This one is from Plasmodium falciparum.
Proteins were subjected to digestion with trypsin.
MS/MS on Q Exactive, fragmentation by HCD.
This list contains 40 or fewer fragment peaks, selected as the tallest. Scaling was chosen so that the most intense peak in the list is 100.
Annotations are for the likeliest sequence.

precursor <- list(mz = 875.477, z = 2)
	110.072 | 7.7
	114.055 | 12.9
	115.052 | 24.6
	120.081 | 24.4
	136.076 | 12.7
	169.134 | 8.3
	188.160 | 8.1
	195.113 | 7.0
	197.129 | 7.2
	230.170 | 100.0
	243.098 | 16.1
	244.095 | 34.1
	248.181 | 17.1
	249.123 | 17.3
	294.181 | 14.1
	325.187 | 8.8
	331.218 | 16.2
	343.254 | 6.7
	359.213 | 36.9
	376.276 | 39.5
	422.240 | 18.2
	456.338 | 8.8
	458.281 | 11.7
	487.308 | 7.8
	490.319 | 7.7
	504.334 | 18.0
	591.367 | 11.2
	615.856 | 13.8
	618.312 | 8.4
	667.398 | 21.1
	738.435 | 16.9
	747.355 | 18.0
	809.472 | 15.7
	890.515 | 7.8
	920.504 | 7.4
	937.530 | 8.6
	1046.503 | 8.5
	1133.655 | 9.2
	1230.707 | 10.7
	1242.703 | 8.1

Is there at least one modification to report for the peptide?
Yes. Modification entry: a TMT 6/10/11-plex tag on the N-terminus, carbamidomethylation on C3 and a TMT 6/10/11-plex tag on K11.

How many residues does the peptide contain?
A total of 11 residues.

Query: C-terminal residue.
It is lysine (K).

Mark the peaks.
y1 376.276, y2 490.319, y3 591.367, y6 890.515, b1 359.213, b2 458.281, b3 618.312, b4 747.355, b7 1046.503, a1 331.218, tag ion 230.170

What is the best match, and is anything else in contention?
* [+229.1629]-EVC[+57.0215]EIGEITNK[+229.1629] (confident, 99%)